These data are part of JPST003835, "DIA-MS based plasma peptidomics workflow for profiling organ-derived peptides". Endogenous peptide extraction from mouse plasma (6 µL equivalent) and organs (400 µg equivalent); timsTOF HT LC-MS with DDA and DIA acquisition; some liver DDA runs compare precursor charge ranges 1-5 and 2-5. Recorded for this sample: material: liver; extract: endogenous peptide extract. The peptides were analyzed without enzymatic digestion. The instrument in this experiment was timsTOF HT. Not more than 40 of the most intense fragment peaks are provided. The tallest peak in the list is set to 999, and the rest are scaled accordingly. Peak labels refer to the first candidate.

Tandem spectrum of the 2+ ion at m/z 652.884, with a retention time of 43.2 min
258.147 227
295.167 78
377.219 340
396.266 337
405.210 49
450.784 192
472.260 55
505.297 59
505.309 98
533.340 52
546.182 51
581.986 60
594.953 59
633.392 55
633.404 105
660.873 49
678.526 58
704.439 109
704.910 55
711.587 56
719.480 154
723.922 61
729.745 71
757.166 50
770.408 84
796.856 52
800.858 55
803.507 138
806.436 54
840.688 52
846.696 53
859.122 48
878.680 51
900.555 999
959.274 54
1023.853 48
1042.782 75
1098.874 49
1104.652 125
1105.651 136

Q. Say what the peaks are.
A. y(2) +LY 295.167, y(4) +PL 505.297, y(5) +K 633.392, y(6) +A 704.439, y(7) +V 803.507, y(8) +P 900.555, y(8)++ 450.784, y(10) +GF 1104.652, b(3) +SIG 258.147, b(4) +F 405.210, a(4) 377.219, int. PVAK 396.266, y(10) isotope 1105.651

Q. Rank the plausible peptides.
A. SIGFPVAKPLLY (99%)

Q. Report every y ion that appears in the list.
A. y2, y4, y5, y6, y7, y8 and y10.